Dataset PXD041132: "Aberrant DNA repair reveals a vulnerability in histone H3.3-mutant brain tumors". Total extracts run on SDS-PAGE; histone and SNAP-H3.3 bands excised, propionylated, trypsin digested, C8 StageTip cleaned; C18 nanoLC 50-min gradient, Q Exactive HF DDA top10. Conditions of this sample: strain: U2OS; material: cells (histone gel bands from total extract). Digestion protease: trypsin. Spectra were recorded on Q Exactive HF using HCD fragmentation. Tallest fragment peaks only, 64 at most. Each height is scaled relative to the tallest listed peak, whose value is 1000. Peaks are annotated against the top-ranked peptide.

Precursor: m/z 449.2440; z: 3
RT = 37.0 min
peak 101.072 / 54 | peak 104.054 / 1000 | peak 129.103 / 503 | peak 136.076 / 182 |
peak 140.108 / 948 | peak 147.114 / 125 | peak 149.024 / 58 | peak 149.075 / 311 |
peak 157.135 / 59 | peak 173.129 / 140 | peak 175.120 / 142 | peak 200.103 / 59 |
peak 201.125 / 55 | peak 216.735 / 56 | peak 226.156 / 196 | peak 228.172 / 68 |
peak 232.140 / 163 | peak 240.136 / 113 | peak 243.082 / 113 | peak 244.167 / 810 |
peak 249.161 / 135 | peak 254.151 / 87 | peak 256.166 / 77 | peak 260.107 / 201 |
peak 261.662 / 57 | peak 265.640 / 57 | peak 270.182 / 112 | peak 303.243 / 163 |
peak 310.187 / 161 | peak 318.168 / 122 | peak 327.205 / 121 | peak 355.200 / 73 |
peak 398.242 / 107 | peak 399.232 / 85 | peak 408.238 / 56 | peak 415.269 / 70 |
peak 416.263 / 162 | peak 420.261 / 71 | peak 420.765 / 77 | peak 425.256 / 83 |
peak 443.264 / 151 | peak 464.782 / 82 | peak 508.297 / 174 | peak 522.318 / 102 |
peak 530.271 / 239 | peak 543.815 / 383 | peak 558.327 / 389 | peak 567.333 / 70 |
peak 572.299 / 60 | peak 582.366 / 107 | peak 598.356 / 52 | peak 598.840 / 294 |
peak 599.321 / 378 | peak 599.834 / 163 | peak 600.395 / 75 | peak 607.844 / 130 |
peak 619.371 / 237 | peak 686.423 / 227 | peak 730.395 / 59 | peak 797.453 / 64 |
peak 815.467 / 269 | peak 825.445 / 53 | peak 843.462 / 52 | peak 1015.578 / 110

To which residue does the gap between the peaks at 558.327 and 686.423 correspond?
With a residue mass of 128.095, lysine (K) matches the gap of 128.096.

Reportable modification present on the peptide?
No, none.

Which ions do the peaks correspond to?
101.072 = imm. Q | 104.054 = imm. M | 129.103 = y_1-18 | 147.114 = y_1 | 173.129 = int(SI-28) | 200.103 = int(QA) | 201.125 = int(SI) | 226.156 = y_2-18 | 243.082 = b_2-17 | 244.167 = y_2 | 260.107 = b_2 | 355.200 = int(GSLP) | 399.232 = y_8-18^2 | 408.238 = y_8^2 | 464.782 = y_9^2 | 508.297 = y_10^2 | 543.815 = y_11^2 | 558.327 = y_6 | 598.840 = y_12-18^2 | 607.844 = y_12^2 | 686.423 = y_7 | 797.453 = y_8-18 | 815.467 = y_8 | 1015.578 = y_10

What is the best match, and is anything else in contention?
MQASIEKGGSLPK
Match probability: 99%